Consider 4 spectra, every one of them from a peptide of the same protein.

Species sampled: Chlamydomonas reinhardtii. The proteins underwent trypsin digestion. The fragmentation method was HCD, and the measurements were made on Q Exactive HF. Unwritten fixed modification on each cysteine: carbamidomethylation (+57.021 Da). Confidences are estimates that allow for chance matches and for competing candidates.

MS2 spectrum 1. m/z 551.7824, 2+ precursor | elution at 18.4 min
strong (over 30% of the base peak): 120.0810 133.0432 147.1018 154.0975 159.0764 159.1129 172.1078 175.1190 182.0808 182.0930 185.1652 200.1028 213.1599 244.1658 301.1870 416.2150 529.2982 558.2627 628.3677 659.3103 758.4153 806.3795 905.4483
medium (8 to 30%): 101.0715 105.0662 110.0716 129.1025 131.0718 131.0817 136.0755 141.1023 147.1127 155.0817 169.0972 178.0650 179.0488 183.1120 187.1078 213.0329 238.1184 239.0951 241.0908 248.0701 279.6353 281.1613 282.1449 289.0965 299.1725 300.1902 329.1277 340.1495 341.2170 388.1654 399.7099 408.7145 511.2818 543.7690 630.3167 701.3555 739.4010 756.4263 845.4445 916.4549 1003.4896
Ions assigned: 101.0715 -> imm Q | 129.1025 -> y1-H2O | 133.0432 -> imm C(cam) | 147.1127 -> y1 | 159.1129 -> a2 | 169.0972 -> b2-H2O | 187.1078 -> b2 | 244.1658 -> y2 | 301.1870 -> y3 | 329.1277 -> b3-H2O | 341.2170 -> QVL internal | 388.1654 -> CQV internal | 416.2150 -> y4 | 529.2982 -> y5 | 628.3677 -> y6 | 739.4010 -> y7-NH3 | 756.4263 -> y7 | 916.4549 -> y8 | 1003.4896 -> y9
Plausible peptides: {"VSCQVLN(deam)GPK": "firm, 99%"}

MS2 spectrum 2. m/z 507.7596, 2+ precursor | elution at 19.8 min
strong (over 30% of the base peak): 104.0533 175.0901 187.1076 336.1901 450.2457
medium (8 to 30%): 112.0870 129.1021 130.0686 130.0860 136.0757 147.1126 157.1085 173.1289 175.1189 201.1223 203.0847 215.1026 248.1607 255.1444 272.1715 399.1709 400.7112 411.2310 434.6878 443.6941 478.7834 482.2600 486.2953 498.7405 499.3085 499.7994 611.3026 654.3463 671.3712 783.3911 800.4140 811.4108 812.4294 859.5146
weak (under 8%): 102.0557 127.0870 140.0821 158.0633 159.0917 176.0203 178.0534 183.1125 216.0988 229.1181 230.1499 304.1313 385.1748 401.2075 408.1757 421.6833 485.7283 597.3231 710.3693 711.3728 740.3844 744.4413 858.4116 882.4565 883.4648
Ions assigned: 102.0557 -> imm E | 112.0870 -> imm R-NH3 | 157.1085 -> y1-H2O | 159.0917 -> imm W | 175.1189 -> y1 | 187.1076 -> a2 | 201.1223 -> VE-CO internal | 215.1026 -> b2 | 229.1181 -> VE internal | 255.1444 -> y2-NH3 | 272.1715 -> y2 | 336.1901 -> y5++ | 400.7112 -> y6++ | 450.2457 -> y7++ | 597.3231 -> y4-NH3 | 654.3463 -> y5-NH3 | 671.3712 -> y5 | 783.3911 -> y6-NH3 | 800.4140 -> y6 | 882.4565 -> y7-NH3
Plausible peptides: {"DVEGWRPR": "firm, 99%"}

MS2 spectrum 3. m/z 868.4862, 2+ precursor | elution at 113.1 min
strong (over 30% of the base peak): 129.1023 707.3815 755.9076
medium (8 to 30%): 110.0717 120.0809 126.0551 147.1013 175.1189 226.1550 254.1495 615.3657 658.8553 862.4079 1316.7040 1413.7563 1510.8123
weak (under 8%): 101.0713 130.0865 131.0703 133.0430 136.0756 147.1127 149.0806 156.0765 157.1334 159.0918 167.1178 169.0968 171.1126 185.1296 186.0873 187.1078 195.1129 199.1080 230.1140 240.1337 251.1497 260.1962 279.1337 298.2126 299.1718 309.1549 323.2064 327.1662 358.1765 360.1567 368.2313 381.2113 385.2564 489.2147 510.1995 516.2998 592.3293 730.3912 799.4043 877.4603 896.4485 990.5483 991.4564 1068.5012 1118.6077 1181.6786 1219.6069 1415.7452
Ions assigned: 101.0713 -> imm Q | 120.0809 -> imm F | 167.1178 -> PP-CO internal | 171.1126 -> PT-CO internal | 175.1189 -> y1 | 195.1129 -> PP internal | 199.1080 -> PT internal | 226.1550 -> b2 | 230.1140 -> TQ internal | 309.1549 -> PTQ-H2O internal | 323.2064 -> b3 | 327.1662 -> PTQ internal | 368.2313 -> y3-NH3 | 385.2564 -> y3 | 516.2998 -> y4 | 615.3657 -> y5 | 658.8553 -> y11++ | 707.3815 -> y12++ | 730.3912 -> y6 | 755.9076 -> y13++ | 877.4603 -> y7 | 990.5483 -> y8 | 1118.6077 -> y9 | 1316.7040 -> y11 | 1413.7563 -> y12 | 1510.8123 -> y13
Plausible peptides: {"PKPPPTQLFDVMPIR": "firm, 99%"}

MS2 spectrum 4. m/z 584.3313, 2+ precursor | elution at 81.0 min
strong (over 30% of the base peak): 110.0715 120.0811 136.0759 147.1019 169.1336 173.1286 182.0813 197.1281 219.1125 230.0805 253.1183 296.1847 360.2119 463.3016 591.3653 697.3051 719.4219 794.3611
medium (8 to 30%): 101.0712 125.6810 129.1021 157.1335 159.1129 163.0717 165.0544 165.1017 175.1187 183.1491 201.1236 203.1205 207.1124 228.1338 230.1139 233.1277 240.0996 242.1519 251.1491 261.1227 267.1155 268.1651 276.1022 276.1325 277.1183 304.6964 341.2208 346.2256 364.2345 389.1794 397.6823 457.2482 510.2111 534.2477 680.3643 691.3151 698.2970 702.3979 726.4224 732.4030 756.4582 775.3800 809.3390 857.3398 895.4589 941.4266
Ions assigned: 101.0712 -> imm Q | 110.0715 -> imm H | 136.0759 -> imm Y | 182.0813 -> y1 | 251.1491 -> b2 | 253.1183 -> y2 | 268.1651 -> PVA internal | 296.1847 -> b5++ | 341.2208 -> LVQ internal | 346.2256 -> b3-H2O | 360.2119 -> b6++ | 364.2345 -> b3 | 463.3016 -> b4 | 591.3653 -> b5 | 702.3979 -> b6-NH3 | 719.4219 -> b6
Plausible peptides: {"HLLVQQPVAY": "firm, 99%"}

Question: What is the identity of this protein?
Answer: Uncharacterized protein (CHLRE_01g025400v5, A0A2K3E6E5).